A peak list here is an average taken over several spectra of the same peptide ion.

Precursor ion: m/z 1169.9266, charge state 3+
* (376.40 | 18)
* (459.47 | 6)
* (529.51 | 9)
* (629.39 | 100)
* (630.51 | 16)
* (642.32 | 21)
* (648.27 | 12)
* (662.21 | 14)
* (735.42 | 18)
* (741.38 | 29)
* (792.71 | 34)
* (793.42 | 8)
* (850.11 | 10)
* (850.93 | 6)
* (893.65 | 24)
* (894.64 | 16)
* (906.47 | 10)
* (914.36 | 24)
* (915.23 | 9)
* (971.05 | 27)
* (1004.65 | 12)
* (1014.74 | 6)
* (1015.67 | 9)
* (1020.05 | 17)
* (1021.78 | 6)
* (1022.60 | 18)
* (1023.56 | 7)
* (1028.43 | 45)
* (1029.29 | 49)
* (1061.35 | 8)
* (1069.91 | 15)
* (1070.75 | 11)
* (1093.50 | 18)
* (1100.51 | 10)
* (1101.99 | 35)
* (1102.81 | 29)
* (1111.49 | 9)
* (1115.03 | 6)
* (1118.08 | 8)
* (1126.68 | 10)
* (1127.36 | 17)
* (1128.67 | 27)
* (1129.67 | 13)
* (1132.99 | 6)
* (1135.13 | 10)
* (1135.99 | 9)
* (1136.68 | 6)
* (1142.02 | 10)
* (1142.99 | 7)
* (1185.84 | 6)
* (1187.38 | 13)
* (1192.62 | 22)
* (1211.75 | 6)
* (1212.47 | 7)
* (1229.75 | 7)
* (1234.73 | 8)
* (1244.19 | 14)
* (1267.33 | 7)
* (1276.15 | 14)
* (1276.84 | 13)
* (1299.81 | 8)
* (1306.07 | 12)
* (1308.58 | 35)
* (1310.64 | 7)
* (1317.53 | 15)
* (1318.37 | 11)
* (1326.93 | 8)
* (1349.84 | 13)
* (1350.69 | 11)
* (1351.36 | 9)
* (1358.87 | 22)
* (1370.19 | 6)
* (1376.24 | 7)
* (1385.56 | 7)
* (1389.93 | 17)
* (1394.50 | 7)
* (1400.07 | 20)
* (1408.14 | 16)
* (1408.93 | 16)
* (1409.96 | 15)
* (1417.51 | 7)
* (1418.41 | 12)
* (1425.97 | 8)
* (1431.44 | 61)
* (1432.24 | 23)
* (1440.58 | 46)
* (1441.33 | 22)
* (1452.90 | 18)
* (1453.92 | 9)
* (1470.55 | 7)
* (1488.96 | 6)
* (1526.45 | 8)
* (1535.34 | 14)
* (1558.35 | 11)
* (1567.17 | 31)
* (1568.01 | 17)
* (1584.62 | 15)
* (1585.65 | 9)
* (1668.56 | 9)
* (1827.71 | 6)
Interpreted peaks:
- y1, 376.40
- b3, 529.51
- y4, 629.39
- y4 13C, 630.51
- b4, 642.32
- b10++, 662.21
- b11++, 735.42
- b5, 741.38
- y5, 792.71
- b13++, 850.11
- y6, 893.65
- y6 13C, 894.64
- b14++, 914.36
- b15++, 971.05
- y7-H2O, 1004.65
- b7, 1015.67
- y7, 1022.60
- y7 13C, 1023.56
- b16++, 1028.43
- b17++, 1101.99
- b8, 1128.67
- b8 13C, 1129.67
- b9, 1185.84
- b19++, 1187.38
- y9, 1192.62
- b20-H2O++, 1234.73
- b21++, 1308.58
- b22-H2O++, 1349.84
- b22++, 1358.87
- b23-H2O++, 1431.44
- b23++, 1440.58
- y11, 1452.90
- y11 13C, 1453.92
- b24++, 1488.96
- b26++, 1567.17
- b12, 1584.62
- b12 13C, 1585.65
- b14, 1827.71
Top candidate: [TMT6plex]-NNAIVC[Carbamidomethyl]NIGHFDNEIDM[Oxidation]LGLETYPGVK[TMT6plex], probability 99%
Molecular formula: C148[13C]8H245N37[15N]2O48S2
Matched intensity: 54%
Cleavages seen: 22 of 26
Order not shown by the fragments: N1-A3, C6-N7, G25-V26

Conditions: The biological source of the sample is Zea mays. The fragments were produced by CID. Fragment tolerance: 0.5 m/z.